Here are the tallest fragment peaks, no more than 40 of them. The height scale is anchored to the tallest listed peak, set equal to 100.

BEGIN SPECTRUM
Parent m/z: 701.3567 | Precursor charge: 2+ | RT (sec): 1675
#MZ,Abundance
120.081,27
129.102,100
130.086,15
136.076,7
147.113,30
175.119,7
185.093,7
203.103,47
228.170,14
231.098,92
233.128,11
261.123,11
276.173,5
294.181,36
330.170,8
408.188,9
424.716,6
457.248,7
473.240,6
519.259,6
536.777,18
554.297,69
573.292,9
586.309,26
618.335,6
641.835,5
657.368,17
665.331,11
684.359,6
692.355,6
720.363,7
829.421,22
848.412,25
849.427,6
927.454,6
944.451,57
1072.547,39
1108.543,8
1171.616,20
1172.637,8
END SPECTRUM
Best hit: TEVKDFQPYFK 99%
Modified residues: none
Mass error: +0.9 ppm
Intensity explained: 92%
Bonds covered: 9 of 10
Source protein: Peroxiredoxin-like 2A (PRXL2A, Q9BRX8)
Observed mass: 1400.699 Da
Order not fixed by the main ion series: T1-E2
Peak identities: imm F = 120.081; y1-H2O = 129.102; y1-NH3 = 130.086; imm Y = 136.076; y1 = 147.113; a2 = 203.103; int(VK) = 228.170; b2 = 231.098; int(PY-CO) = 233.128; int(PY) = 261.123; y2-H2O = 276.173; y2 = 294.181; b3 = 330.170; b7++ = 424.716; y3 = 457.248; b8++ = 473.240; int(KDFQ) = 519.259; y8++ = 536.777; y4 = 554.297; b5 = 573.292; y9++ = 586.309; y10-H2O++ = 641.835; y5-NH3 = 665.331; p-H2O++ = 692.355; b6 = 720.363; y6 = 829.421; b7 = 848.412; b8-H2O = 927.454; y7 = 944.451; y8 = 1072.547; b9 = 1108.543; y9 = 1171.616

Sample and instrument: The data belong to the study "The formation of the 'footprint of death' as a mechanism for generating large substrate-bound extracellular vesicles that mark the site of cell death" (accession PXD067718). Taxonomy: Homo sapiens. The study describes a substrate-bound membranous 'footprint of death' (FOOD) left by retracting apoptotic cells, which vesicularises into large extracellular vesicles. Label-free proteomics compared proteins in FOOD enriched in situ from A431 cells after apoptosis induction with proteins in apoptotic cells. Each sample was separated by gel electrophoresis into 10 bands analysed separately. Proteins were subjected to digestion with trypsin. Run on Orbitrap Eclipse, fragmented with HCD.